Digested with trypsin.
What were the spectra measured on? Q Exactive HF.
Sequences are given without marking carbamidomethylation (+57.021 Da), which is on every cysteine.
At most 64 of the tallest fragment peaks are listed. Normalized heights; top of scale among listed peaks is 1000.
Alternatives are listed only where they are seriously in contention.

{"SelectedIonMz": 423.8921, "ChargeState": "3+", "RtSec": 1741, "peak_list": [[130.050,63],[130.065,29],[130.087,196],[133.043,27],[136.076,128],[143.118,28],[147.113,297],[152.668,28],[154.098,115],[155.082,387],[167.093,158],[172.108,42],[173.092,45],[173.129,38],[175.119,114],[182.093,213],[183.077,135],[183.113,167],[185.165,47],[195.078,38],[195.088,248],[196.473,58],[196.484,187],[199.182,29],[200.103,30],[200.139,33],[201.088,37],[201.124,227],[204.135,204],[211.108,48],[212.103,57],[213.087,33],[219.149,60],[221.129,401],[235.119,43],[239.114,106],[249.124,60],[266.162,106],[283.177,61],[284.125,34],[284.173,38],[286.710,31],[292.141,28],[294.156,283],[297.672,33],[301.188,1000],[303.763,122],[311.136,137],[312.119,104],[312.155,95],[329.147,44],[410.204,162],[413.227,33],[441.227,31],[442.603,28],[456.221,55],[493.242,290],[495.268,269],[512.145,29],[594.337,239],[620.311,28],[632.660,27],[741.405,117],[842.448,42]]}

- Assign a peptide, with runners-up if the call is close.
  QAEVTFVGHPGK
ID confidence: very strong

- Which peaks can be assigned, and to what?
  - y1-NH3, 130.09
- y1, 147.11
- internal PG, 155.08
- internal GH-CO, 167.09
- a2, 172.11
- internal AE-CO, 173.09
- internal VT-CO, 173.13
- b2-H2O, 182.09
- b2-NH3, 183.08
- internal VT-H2O, 183.11
- internal GH, 195.09
- b2, 200.10
- internal AE, 201.09
- internal VT, 201.12
- y2, 204.14
- internal TF-CO, 221.13
- internal HP, 235.12
- internal TF, 249.12
- y3-H2O, 283.18
- internal GHP, 292.14
- internal VGH, 294.16
- y6(2+), 297.67
- y3, 301.19
- b3-H2O, 311.14
- b3-NH3, 312.12
- b3, 329.15
- b4-H2O, 410.20
- internal FVGH, 441.23
- y5, 495.27
- y6, 594.34
- y7, 741.41
- y8, 842.45

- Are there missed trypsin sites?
  Zero.

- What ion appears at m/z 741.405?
  m/z 741.405, ion y7, the last 7 residues (FVGHPGK), charge 1+.

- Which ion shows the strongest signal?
  Ion: y3. m/z: 301.188. Corresponds to the last 3 residues (PGK), charge 1+.

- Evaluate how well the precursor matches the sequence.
  Theoretical m/z = 423.8911, thus error = +2.5 ppm.